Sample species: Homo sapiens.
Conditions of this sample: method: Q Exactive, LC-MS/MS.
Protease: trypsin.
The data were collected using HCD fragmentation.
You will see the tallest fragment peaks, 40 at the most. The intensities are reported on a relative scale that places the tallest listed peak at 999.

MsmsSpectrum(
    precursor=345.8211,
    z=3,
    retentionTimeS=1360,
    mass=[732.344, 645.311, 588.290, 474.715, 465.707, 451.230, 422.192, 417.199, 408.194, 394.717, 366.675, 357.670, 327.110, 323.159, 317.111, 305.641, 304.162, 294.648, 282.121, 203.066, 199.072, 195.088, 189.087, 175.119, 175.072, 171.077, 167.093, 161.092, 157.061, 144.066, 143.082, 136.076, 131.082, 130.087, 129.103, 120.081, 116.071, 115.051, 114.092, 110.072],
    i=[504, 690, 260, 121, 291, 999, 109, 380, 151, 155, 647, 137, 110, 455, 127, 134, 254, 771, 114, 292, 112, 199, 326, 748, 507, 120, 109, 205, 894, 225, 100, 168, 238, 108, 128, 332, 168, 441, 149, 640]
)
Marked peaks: [(175.119, "y1"), (304.162, "y2"), (451.230, "y3"), (588.290, "y4"), (294.648, "y4++"), (645.311, "y5"), (323.159, "y5++"), (732.344, "y6"), (366.675, "y6++"), (417.199, "y7++"), (474.715, "y8++"), (203.066, "b2"), (357.670, "y6-H2O++"), (408.194, "y7-H2O++"), (465.707, "y8-H2O++"), (175.072, "a2"), (161.092, "TS-CO internal"), (167.093, "GH-CO internal"), (171.077, "TS-H2O internal"), (189.087, "TS internal"), (195.088, "GH internal"), (282.121, "SGH internal"), (110.072, "immonium H"), (120.081, "immonium F")]
Suggested sequence: SDTSGHFER [medium] / SDTSGHFQ(+0.98)R [very low]
Another sequence also explains some of the peaks.